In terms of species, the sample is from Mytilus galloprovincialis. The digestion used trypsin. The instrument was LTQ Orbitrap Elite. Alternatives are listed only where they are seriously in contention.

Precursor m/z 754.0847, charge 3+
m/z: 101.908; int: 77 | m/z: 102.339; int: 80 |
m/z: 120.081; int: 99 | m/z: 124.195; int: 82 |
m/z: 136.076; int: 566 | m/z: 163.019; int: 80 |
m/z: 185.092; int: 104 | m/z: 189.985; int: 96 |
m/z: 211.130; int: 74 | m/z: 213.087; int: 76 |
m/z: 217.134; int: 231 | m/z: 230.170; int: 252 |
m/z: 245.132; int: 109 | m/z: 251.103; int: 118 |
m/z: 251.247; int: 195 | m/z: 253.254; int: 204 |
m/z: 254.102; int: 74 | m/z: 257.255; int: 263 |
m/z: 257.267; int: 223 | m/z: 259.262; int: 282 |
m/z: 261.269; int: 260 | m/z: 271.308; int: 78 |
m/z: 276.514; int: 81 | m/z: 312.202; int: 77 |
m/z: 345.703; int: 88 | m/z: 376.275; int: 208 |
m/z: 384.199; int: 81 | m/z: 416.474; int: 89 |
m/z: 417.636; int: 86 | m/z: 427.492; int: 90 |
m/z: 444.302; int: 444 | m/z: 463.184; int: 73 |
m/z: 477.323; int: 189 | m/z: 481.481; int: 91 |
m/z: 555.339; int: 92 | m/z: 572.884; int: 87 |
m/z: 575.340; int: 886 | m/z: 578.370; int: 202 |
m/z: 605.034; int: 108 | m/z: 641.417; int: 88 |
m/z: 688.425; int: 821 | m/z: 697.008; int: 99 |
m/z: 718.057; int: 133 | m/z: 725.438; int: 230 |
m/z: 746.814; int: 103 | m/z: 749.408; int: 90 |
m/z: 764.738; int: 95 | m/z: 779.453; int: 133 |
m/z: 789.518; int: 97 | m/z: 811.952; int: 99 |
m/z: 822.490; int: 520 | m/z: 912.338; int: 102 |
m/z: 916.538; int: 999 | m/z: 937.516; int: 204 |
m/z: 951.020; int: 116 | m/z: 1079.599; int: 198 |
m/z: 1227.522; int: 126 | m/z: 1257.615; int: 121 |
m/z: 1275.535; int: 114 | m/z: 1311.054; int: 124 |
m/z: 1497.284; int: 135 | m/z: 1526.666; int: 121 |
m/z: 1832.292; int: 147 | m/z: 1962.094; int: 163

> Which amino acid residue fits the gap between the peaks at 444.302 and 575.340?
The distance between the peaks is 131.038, which fits the residue mass of methionine (M), 131.040.

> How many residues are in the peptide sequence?
Peptide length = 15 residues.

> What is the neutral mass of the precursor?
In daltons, 2259.232, from (m/z − 1.00728) × 3.

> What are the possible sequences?
(tmt)-TIMIIDYLMDPFTTK(tmt) (prob. 99%)

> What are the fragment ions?
b6 (916.538), b3 (575.340), b4 (688.425), immonium Y (136.076), y5 (822.490), b2 (444.302), cleaved tag (230.170), y4 (725.438), y1 (376.275), y6 (937.516), y3 (578.370), b7 (1079.599), y2 (477.323), internal-IM (245.132), internal-DP-28 (185.092), immonium F (120.081), internal-DP (213.087)

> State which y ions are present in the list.
y1, y2, y3, y4, y5 and y6.

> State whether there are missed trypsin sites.
There are none.

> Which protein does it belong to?
Uncharacterized protein (MGAL_10B008643, A0A8B6CSX2), residues 430 to 444.